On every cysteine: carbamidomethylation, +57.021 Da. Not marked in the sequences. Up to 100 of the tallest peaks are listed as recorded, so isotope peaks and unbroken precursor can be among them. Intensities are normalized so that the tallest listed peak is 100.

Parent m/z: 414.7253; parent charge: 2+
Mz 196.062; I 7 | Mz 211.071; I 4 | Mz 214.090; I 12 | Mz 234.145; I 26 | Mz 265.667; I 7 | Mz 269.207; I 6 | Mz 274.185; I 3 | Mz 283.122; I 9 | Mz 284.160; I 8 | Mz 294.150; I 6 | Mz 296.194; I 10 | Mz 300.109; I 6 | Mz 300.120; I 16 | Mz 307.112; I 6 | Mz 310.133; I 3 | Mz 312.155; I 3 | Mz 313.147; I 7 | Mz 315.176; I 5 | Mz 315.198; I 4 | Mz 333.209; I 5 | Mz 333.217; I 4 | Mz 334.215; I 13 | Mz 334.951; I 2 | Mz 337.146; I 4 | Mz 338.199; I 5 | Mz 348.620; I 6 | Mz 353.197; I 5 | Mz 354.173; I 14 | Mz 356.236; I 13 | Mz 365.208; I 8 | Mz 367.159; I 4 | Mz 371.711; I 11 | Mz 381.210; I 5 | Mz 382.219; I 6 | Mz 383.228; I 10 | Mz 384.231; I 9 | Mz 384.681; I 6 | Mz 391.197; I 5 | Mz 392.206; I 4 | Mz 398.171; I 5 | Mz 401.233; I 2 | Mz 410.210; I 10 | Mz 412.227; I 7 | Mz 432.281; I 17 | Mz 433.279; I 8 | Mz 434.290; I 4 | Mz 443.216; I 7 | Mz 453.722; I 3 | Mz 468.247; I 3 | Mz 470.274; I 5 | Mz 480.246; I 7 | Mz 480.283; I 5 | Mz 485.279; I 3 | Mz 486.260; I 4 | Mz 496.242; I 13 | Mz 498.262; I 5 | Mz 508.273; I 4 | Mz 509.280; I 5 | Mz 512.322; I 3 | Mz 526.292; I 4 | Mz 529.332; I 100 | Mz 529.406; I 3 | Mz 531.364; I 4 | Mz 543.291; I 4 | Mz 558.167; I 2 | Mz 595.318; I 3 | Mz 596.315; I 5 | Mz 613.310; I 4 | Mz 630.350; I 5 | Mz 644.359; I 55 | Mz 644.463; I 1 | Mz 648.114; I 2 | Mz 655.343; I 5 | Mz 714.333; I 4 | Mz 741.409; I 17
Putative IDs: {"SPDPVVSK": 0.99}
Elemental formula: C36H61N9O13
Source protein: YjgP/YjgQ family membrane permease (CCNA_01214, A0A0H3C6S8)
Position in protein: 273-280
Protein's organism: Caulobacter vibrioides
Precursor neutral mass: 827.436 Da
What each peak is: 529.33 [y5]; 644.36 [y6]; 234.15 [y2]; 741.41 [y7]; 432.28 [y4]; 300.12 [b3]; 496.24 [b5]; 383.23 [int. PVVS]; 508.27 [int. PDPVV]; 315.20 [y3-H2O]; 333.22 [y3]; 312.16 [int. DPV]; 595.32 [b6]; 468.25 [a5]

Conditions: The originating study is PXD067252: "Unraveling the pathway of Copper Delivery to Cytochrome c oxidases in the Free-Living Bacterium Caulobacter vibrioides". Organism(s): Caulobacter vibrioides NA1000. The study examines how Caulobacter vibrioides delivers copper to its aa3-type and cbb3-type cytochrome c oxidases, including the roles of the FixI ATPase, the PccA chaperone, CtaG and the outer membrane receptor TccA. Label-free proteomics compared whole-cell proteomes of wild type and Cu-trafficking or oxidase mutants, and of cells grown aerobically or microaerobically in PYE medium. The sample: strain: NA1000; material: whole cells. Proteolysis was carried out with trypsin. Note that the instrument was timsTOF Pro.